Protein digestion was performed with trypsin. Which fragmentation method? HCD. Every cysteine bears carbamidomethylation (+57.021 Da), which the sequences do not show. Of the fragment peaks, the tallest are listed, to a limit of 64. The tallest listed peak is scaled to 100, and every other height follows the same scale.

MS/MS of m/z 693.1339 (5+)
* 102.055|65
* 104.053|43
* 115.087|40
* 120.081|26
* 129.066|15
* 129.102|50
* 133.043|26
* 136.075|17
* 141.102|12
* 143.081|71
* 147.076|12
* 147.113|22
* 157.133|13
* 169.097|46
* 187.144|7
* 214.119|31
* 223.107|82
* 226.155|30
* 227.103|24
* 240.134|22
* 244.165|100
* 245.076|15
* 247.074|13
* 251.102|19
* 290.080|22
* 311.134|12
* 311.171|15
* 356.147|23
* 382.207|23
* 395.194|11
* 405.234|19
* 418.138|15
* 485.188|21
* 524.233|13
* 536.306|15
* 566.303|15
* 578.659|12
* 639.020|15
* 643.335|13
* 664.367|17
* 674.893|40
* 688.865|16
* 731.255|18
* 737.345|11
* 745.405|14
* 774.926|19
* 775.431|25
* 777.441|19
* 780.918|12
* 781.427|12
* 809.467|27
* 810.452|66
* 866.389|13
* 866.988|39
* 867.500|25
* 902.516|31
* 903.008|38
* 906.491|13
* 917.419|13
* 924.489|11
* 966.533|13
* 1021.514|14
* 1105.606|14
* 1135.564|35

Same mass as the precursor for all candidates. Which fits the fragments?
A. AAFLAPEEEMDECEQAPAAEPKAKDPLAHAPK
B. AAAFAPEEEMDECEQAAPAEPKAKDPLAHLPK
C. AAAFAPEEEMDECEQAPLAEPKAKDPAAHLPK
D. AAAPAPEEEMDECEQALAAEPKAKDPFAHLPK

Answer: D
Matched b and y ions per candidate: 3 for A, 4 for B, 4 for C and 18 for D.

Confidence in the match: firm
Fragment ions:
m/z 102.055: imm(E)
m/z 104.053: imm(M)
m/z 115.087: a2
m/z 120.081: imm(F)
m/z 129.102: y1-H2O
m/z 133.043: imm(C(cam))
m/z 141.102: internal-AP-CO
m/z 143.081: b2
m/z 147.113: y1
m/z 169.097: internal-AP
m/z 214.119: b3
m/z 226.155: y2-H2O
m/z 227.103: internal-PE
m/z 240.134: internal-AAP
m/z 244.165: y2
m/z 245.076: internal-DE
m/z 247.074: internal-MD
m/z 290.080: internal-EC
m/z 311.171: b4
m/z 356.147: internal-PEE
m/z 382.207: b5
m/z 395.194: internal-PAPE
m/z 405.234: y7++
m/z 418.138: internal-CEQ
m/z 485.188: internal-PEEE
m/z 524.233: internal-PAPEE
m/z 674.893: y12++
m/z 731.255: internal-PEEEMD
m/z 737.345: b8
m/z 774.926: y14++
m/z 775.431: y14++ isotope
m/z 809.467: y7
m/z 810.452: y15++
m/z 866.389: b9
m/z 866.988: y16++
m/z 902.516: y17++
m/z 906.491: y8-H2O
m/z 917.419: b26+++
m/z 924.489: y8
m/z 966.533: y18++
m/z 1105.606: y10-H2O